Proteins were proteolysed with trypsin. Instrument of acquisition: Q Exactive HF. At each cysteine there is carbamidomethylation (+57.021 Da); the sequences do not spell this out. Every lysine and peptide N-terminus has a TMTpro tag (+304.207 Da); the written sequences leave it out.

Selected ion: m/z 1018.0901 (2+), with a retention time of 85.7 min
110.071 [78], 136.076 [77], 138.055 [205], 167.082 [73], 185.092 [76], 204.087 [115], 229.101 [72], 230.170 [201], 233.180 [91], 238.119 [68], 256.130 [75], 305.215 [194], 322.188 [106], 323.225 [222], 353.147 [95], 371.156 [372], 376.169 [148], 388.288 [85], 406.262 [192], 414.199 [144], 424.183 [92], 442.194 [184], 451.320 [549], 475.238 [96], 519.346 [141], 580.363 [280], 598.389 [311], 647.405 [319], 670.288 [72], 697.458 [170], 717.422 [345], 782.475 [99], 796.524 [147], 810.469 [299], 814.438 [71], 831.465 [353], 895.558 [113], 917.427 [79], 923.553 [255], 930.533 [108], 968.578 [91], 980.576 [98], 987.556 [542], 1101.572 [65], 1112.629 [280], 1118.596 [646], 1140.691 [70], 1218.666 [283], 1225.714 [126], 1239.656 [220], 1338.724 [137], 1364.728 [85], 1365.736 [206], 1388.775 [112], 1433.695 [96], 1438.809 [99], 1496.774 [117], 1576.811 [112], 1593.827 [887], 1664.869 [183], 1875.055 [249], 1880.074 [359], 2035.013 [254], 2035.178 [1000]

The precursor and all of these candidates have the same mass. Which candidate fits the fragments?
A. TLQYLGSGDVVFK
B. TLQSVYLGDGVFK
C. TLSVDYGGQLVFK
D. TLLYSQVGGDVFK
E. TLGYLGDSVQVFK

Candidate A. b and y ion matches: 16 for A, 8 for B, 6 for C, 6 for D and 6 for E.

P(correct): 99%
Assignments:
ion	m/z
parent	2035.178
y1	451.320
b3	647.405
y2	598.389
b4	810.469
y8	1112.629
b5	923.553
b9	1239.656
tag ion	305.215
b1	406.262
y3	697.458
y4	796.524
b2	519.346
b10	1338.724
y9	1225.714
a5	895.558
y10	1388.775
a4	782.475
b6	980.576
y6	968.578
Y immonium	136.076